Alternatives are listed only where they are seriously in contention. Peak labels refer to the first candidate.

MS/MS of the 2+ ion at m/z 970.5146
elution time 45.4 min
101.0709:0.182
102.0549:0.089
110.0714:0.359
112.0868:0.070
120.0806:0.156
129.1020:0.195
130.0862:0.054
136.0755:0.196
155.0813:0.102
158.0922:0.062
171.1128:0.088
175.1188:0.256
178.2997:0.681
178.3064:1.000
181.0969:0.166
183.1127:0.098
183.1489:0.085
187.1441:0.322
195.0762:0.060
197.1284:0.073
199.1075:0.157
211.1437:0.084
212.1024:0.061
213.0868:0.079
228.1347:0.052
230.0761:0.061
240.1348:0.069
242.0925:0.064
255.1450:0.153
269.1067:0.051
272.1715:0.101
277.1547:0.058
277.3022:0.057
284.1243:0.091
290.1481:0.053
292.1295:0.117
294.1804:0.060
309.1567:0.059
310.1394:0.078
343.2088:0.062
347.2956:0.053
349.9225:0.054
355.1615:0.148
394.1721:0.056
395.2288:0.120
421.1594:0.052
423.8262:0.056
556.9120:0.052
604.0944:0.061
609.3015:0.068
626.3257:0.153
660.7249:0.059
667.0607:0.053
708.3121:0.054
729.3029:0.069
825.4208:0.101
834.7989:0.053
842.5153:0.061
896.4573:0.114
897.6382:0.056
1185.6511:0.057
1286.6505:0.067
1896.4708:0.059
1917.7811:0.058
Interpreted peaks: 175.12: y1 +R | 272.17: y2 +P | 343.21: y3 +A | 626.33: y6 +PGE | 825.42: y9 +GAA | 896.46: y10 +A | 1286.65: y13 +YQV | 158.09: y1-NH3 | 255.15: y2-NH3 | 609.30: y6-NH3 | 197.13: b2-H2O | 187.14: a2 | 228.13: internal VAG | 240.13: internal AAP | 284.12: internal PGE | 355.16: internal APGE | 101.07: immonium Q | 102.05: immonium E | 112.09: immonium R-NH3 | 136.08: immonium Y
Possible sequences:
* TIQPTIYQVAGAAPGEAPR (probable, 90%)
Calculated mass: 1939.0163 Da
Cleavages seen: 7 of 18
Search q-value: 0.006
Precursor neutral mass: 1939.015 Da

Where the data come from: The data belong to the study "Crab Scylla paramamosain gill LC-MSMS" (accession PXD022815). The sample was prepared from Scylla paramamosain. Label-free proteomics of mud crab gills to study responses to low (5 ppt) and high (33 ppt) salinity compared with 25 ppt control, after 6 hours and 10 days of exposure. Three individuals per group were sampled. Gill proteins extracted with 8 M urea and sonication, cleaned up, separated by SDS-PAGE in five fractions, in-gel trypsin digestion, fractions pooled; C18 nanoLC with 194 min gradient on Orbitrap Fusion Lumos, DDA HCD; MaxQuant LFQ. Proteins were digested with trypsin. Note that the data were acquired on Orbitrap Fusion Lumos with HCD fragmentation.